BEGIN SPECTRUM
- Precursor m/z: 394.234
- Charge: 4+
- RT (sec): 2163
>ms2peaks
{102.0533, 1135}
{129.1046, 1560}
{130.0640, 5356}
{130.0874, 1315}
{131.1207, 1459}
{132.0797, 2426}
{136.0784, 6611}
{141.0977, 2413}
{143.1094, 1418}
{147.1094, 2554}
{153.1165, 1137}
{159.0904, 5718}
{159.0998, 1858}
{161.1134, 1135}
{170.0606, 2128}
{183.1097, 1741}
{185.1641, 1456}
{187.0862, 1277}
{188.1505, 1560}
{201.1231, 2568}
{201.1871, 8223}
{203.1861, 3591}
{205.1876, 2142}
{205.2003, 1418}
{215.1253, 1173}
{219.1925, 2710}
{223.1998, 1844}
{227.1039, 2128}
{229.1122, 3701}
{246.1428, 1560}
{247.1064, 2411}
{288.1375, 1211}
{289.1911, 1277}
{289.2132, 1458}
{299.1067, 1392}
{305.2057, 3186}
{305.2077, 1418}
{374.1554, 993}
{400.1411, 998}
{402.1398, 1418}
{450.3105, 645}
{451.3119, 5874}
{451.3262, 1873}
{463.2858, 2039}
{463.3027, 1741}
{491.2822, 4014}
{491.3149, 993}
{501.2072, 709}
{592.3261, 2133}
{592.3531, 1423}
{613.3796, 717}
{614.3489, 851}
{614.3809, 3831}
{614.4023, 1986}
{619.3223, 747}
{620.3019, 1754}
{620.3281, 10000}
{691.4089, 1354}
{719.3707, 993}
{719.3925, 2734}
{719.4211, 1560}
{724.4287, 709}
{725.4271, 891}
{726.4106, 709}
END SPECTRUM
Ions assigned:
y1 +K(itraq8): 451.31
y2 +Y: 614.38
b1 +(itraq8)-W: 491.28
b2 +E: 620.33
b3 +V: 719.39
y3-18: 724.43
a1: 463.29
a2: 592.33
a3: 691.41
Imm-E: 102.05
Imm-W: 159.09
tag ion: 305.21
Top candidate: (itraq8)-WEVIQYK(itraq8)
Chance of being right: 0.99
PTMs: an iTRAQ 8-plex tag on the N-terminus and an iTRAQ 8-plex tag on K7; Molecular formula: C61[13C]14H116N16[15N]2O18; Backbone bonds with an ion: 5 of 6; From protein: Ribulose bisphosphate carboxylase (rbcL, A0A097QQY5); Position in protein: 328-334; Organism: Thermococcus eurythermalis; Stretches of unproven order: I4-Q5

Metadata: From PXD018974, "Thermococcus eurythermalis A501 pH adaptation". The biological material was derived from Thermococcus eurythermalis. The sample: strain: A501; material: cells; medium: Thermococcales rich medium; time: mid-exponential phase; mixed conditions: pH 4, pH 7 (control), pH 9; genome: CP008887-CP008888. Proteins were subjected to digestion with trypsin. Acquisition was done on TripleTOF 5600.